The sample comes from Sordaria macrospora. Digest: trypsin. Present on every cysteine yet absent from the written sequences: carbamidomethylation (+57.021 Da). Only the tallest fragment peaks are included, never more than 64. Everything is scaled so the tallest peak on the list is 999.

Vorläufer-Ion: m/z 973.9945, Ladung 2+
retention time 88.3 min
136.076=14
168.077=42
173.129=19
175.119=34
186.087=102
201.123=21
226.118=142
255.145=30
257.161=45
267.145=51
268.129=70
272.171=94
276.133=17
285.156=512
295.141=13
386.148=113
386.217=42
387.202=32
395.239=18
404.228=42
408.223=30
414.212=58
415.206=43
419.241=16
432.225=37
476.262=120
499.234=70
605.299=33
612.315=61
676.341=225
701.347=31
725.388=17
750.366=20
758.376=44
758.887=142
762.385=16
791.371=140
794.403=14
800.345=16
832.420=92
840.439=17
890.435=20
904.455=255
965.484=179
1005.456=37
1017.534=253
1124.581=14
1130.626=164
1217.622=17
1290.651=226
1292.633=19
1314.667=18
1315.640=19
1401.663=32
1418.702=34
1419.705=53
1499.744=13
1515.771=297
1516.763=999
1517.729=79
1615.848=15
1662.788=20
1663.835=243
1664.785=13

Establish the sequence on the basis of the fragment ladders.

Precursor (2+) at m/z 973.9945: neutral mass 1945.974 Da.

The y ions, taken from the C-terminus, build up from water plus a proton (19.018):
y1 175.119: +156.101 = R
y2 272.171: +97.052 = P
y3 419.241: +147.070 = F
y4 476.262: +57.021 = G
y5 605.299: +129.037 = E
y6 676.341: +71.042 = A
y7 791.371: +115.030 = D
y8 904.455: +113.084 = L/I
y9 1017.534: +113.079 = L/I
y10 1130.626: +113.092 = L/I
y11 1290.651: +160.025 = C(+57.02)
y12 1418.702: +128.051 = Q
y13 1515.771: +97.069 = P
Last y ion to MH+: 431.21 = an unresolved gap

From a start of one proton (1.007), the b ions read from the N-terminal end:
b2 186.087: +185.080 = perhaps A + N, or G + Q (order unknown)
b3 285.156: +99.069 = V
b4 432.225: +147.069 = F

Partial sequence: <gap 185.080>VFPQCLLLDAEGFPR. I and L are not distinguished.

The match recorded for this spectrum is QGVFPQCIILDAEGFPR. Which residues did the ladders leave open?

185.080 Da is QG, whose residues add up to 185.080.
Total: 1945.972 Da calculated, 1945.974 Da from the precursor.

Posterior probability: 99%
Fragment annotation:
* 175.119 = y1
* 272.171 = y2
* 419.241 = y3
* 476.262 = y4
* 605.299 = y5
* 676.341 = y6
* 791.371 = y7
* 904.455 = y8
* 1017.534 = y9
* 1130.626 = y10
* 1290.651 = y11
* 1418.702 = y12
* 1515.771 = y13
* 758.376 = y13(2+)
* 186.087 = b2
* 285.156 = b3
* 432.225 = b4
* 255.145 = y2-NH3
* 1401.663 = y12-NH3
* 701.347 = y12-NH3(2+)
* 168.077 = b2-H2O
* 267.145 = b3-H2O
* 268.129 = b3-NH3
* 414.212 = b4-H2O
* 800.345 = b7-NH3
* 257.161 = a3
* 404.228 = a4
* 965.484 = prec-NH3(2+)
* 226.118 = internal PQ
* 386.148 = internal PQC
* 499.234 = internal PQCI
* 612.315 = internal PQCII
* 1419.705 = y12 M+1